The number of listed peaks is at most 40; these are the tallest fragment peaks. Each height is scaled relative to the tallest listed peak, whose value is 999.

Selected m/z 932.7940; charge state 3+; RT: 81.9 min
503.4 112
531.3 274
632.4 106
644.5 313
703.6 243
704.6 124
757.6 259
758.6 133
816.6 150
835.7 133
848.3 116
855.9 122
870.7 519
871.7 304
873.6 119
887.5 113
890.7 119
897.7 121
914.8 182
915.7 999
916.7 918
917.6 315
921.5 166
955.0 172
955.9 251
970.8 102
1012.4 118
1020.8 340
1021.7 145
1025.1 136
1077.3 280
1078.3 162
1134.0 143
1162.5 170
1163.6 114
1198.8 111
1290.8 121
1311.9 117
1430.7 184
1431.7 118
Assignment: DC(cam)VGPEVENAC(pam)ANPAAGTVILLENLR
Probability: 0.35
Lower-ranked matches: none
Observed mass: 2795.360 Da
Marked peaks:
mz,ion
531.3,y4
644.5,y5 +L
757.6,y6 +L
870.7,y7 +I
1198.8,y11
1430.7,b13
835.7,b16++ +PAA
914.8,b18++ +GT
1077.3,b21++ +VIL
1134.0,b22++ +L
1311.9,b25++ +ENL
955.0,b19-H2O++
1020.8,y19++ or b20++
758.6,y6 isotope
871.7,y7 isotope
1431.7,b13 isotope

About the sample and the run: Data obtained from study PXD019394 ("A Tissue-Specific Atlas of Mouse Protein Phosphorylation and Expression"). Species sampled: Mus musculus. Experimental condition: run type: fraction series; material: brain; extract: whole proteome, in-gel tryptic digest; fraction: 8. Proteolytic enzyme: trypsin. Run on LTQ Orbitrap, fragmented with CID. Expect fragment mass errors of up to 0.5 m/z.